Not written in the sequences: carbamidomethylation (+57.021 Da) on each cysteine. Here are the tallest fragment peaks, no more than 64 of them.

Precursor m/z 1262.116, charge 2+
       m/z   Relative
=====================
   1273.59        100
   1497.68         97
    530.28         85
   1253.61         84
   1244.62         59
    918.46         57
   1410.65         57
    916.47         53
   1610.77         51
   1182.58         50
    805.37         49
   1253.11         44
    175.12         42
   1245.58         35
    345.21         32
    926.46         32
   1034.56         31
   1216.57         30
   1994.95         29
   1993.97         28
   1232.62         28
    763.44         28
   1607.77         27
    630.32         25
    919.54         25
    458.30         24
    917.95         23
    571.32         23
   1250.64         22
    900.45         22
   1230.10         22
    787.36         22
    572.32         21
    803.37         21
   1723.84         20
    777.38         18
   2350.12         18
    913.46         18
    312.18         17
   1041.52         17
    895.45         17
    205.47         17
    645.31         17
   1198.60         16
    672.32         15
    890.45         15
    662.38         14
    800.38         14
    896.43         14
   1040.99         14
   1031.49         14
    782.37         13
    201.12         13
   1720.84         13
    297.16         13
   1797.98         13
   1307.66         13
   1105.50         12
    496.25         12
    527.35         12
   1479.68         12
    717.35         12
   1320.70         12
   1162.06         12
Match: SLLENDQLLSHGGQDLSADAFHR
Probability correct: 0.99
Chemical formula: C107H167N33O38
Calculated monoisotopic mass: 2522.2150 Da
Explained intensity: 58%
Cleavages seen: 16 of 22
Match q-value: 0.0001
Species: Homo sapiens
Precursor neutral mass: 2522.217 Da
Order not shown by the fragments: S1-L2, L3-E4, N5-D6, G13-Q14, S17-A18, A20-F21
Fragment annotation: 175.12: y1, 201.12: b2, 312.18: y2, 530.28: y4, 645.31: y5, 672.32: b6, 782.37: b7-18, 800.38: b7, 803.37: y7, 895.45: b8-18, 896.43: b8-17, 913.46: b8, 916.47: y8, 917.95: y17-17^2, 926.46: y17^2, 1031.49: y9, 1040.99: y19^2, 1162.06: y21^2, 1216.57: y11, 1232.62: b11-18, 1250.64: b11, 1253.11: prec-18^2, 1253.61: prec-17^2, 1273.59: y12, 1307.66: b12, 1410.65: y13, 1479.68: y14-18, 1497.68: y14, 1607.77: b15, 1610.77: y15, 1720.84: b16, 1723.84: y16, 1993.97: b19

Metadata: The material is from Homo sapiens. Conditions of this sample: material: cells; extract: anti-Flag immunoprecipitation. For digestion, trypsin was used. Setup: Q Exactive HF, HCD.